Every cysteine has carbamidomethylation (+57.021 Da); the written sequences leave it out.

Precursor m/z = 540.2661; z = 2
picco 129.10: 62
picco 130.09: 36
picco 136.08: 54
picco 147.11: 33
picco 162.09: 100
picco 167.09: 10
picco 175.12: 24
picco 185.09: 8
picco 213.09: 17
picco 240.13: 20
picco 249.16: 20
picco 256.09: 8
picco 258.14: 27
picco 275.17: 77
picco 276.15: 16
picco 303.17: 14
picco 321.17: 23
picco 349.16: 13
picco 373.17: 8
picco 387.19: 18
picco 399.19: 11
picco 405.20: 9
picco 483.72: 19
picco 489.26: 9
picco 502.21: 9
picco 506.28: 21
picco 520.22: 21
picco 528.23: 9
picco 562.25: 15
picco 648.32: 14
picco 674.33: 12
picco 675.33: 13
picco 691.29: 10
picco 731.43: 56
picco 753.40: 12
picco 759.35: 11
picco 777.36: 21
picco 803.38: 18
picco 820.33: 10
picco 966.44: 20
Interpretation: no confident match
Measured neutral mass: 1078.518 Da

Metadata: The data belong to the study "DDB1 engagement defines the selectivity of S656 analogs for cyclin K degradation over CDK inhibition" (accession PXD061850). Source organism: Homo sapiens. The study characterises S656, a molecular glue degrader that drives CRL4-dependent degradation of cyclin K, found in a phenotypic screen of primary acute myeloid leukemia specimens. Whole-proteome mass spectrometry compared OCI-AML5 cells treated for 5 hours with 8 µM S656 or DMSO vehicle in biological triplicate. Enzyme: trypsin. The instrument was Q Exactive HF, and the fragmentation method was HCD.